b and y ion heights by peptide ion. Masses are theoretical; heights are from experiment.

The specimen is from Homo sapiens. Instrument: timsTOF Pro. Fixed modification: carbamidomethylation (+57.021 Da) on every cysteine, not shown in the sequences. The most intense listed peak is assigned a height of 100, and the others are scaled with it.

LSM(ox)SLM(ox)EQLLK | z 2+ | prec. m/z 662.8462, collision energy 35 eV
260.197|57 y2
435.191|55 b4
501.340|19 y4
548.275|41 b5
630.382|100 y5
695.310|17 b6
777.417|44 y6
890.502|55 y7
952.411|32 b8
977.534|44 y8
1065.495|69 b9
1124.569|35 y9
1211.601|18 y10

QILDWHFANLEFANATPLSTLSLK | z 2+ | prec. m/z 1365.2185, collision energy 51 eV
347.229|66 y3
460.313|48 y4
470.261|13 b4
561.361|49 y5
648.393|34 y6
656.340|100 b5
793.399|14 b6
858.529|41 y8
940.468|19 b7
1367.674|67 b11

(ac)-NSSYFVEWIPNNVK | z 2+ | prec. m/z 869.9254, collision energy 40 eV
331.125|21 b3
360.224|32 y3
474.267|21 y4
494.188|53 b4
571.320|100 y5
641.257|65 b5
684.404|28 y6
740.325|30 b6
869.368|40 b7
870.483|20 y7
999.526|37 y8
1055.447|4 b8
1098.594|18 y9
1168.531|12 b9
1245.663|13 y10
1408.726|18 y11

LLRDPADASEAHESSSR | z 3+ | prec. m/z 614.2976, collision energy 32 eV
227.175|15 b2
249.655|100 b4²⁺
262.151|49 y2
351.662|69 y6²⁺
387.180|37 y7²⁺
391.214|37 b7²⁺
426.732|34 b8²⁺
436.215|83 y4
451.702|41 y8²⁺
470.248|66 b9²⁺
495.218|41 y9²⁺
498.303|21 b4
530.736|67 y10²⁺
534.770|34 b10²⁺
565.258|47 y5
570.288|19 b11²⁺
595.356|27 b5
638.818|50 b12²⁺
666.393|27 b6
672.295|32 y13²⁺
702.317|50 y6
703.339|23 b13²⁺
773.354|57 y7
781.420|30 b7
852.457|21 b8
902.396|6 y8
939.489|27 b9
989.428|22 y9
1060.465|13 y10
1068.532|6 b10
1139.569|12 b11

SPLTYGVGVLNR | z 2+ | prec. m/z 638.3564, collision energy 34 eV
298.176|74 b3
399.224|73 b4
402.246|7 y3
501.314|40 y4
558.336|81 y5
562.287|39 b5
619.309|17 b6
657.404|31 y6
714.426|100 y7
718.377|7 b7
874.467|28 b9
877.489|56 y8
978.537|67 y9
1091.621|26 y10
1101.594|7 b11